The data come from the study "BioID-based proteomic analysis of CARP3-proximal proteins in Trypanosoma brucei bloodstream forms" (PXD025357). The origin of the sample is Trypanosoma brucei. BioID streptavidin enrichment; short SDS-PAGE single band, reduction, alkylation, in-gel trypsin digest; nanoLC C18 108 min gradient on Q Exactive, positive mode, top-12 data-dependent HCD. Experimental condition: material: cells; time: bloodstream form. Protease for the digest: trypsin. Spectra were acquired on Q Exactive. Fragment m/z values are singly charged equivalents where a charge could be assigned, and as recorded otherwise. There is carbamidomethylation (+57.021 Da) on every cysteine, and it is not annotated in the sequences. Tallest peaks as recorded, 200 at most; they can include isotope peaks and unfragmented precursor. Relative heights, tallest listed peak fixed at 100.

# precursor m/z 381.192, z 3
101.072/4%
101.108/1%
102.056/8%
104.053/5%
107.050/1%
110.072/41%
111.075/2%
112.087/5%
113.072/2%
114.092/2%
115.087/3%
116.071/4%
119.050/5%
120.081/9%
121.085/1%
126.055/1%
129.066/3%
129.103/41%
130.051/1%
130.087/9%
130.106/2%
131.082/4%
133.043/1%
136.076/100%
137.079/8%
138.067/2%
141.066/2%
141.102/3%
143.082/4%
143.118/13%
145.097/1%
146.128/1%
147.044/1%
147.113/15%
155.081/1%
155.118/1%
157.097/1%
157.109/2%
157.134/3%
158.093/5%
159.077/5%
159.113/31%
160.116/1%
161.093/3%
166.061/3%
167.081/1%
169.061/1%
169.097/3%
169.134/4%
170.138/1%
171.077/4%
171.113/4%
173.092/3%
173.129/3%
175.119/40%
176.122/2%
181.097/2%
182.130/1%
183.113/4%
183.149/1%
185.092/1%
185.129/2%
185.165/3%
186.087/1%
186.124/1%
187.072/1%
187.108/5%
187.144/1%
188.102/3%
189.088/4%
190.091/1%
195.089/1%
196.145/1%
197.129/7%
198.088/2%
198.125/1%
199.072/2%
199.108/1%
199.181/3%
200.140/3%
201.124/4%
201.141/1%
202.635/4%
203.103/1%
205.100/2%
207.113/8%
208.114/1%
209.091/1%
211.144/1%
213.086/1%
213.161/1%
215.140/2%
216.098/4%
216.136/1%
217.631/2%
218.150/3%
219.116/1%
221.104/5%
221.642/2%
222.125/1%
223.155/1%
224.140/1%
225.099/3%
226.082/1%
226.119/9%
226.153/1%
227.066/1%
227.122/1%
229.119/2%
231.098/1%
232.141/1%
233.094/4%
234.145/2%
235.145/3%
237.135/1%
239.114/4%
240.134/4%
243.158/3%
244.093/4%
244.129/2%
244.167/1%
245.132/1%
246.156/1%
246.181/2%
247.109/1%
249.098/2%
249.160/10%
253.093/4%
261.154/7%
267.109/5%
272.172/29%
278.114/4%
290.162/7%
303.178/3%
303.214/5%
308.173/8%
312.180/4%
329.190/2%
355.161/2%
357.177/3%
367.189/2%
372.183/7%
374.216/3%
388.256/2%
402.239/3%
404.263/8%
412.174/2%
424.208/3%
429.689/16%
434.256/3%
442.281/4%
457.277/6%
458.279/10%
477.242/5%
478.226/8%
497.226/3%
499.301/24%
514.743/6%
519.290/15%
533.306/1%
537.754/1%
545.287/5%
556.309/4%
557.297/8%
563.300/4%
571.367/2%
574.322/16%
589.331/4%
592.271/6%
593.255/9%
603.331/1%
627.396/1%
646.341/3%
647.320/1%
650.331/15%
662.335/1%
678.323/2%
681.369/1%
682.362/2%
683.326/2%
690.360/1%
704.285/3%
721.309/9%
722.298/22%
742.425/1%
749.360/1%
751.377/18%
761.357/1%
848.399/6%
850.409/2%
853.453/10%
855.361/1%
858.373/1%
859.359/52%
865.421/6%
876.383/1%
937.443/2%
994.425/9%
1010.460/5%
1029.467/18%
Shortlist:
1) LYNTMDTKR (prob. 90%)
Modified residues: none
Calculated mass: 1140.5597 Da
Intensity explained: 25%
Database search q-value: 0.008
Taxon: Trypanosoma brucei
Measured neutral mass: 1140.554 Da
Fragment assignments:
ion	m/z
imm(Y)	136.08
y1	175.12
y6	751.38
y5	650.33
y4	519.29
a2	249.16
y3	404.26
imm(Y) M+1	137.08
y7-NH3	848.40
y8++	514.74
y7	865.42
y2	303.21
imm(M)	104.05
imm(R-NH3)	112.09
y1-NH3	158.09
y3++	202.64
y7-H2O++	424.21
y1 M+1	176.12
y6-H2O++	367.19
y1-H2O	157.11
imm(K)	101.11